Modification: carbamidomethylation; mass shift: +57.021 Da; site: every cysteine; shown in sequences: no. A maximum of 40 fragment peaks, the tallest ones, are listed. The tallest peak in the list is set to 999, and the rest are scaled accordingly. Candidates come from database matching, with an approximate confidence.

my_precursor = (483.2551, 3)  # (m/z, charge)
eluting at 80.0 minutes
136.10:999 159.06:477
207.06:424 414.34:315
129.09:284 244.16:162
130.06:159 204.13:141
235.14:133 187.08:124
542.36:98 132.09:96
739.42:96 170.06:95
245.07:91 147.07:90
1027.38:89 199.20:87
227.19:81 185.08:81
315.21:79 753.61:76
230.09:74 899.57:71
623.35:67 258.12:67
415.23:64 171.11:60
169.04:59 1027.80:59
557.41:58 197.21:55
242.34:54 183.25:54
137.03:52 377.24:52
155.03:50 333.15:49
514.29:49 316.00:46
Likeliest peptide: YAWGADELKPLGK (99%)
Intensity explained: 63% | Backbone bonds with an ion: 7 of 12 | From protein: alpha-1,2-Mannosidase (AB1Y20_010206, A0AB34K6S1) | Protein's organism: Prymnesium parvum | Observed mass: 1446.743 Da | Residues the ladder does not order: Y1-A2, G4-A5, D6-L8, P10-L11
Peak identities: 129.09 y1-H2O, 136.10 imm(Y), 147.07 y1, 159.06 imm(W), 187.08 y2-NH3, 204.13 y2, 207.06 a2, 235.14 b2, 414.34 y4, 415.23 y4 13C, 514.29 y10(2+), 542.36 y5, 557.41 b10-H2O(2+), 899.57 y8

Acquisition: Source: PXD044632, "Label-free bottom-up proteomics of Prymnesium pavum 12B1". organism=Prymnesium parvum. The sample: strain: 12B1; material: lyophilized cell pellet; extract: tryptic peptides (urea/SDS lysate). Protein cleavage by trypsin. Acquisition details: instrument Orbitrap Fusion, fragmentation HCD. Fragments were measured at unit resolution, so match them within 0.5 m/z.